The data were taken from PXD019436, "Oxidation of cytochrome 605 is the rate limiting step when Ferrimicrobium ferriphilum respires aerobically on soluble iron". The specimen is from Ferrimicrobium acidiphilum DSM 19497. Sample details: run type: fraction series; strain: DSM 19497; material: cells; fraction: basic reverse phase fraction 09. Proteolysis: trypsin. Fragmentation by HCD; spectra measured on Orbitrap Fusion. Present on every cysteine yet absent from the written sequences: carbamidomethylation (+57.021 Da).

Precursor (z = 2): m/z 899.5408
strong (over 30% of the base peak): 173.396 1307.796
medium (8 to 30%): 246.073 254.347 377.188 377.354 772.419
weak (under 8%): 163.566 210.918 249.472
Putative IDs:
#1 IYTLPVILLLADPTAGK - 60%
#2 something unlisted - 40%
Measured neutral mass: 1797.067 Da
Ions assigned:
* 772.419 = y8
* 1307.796 = y13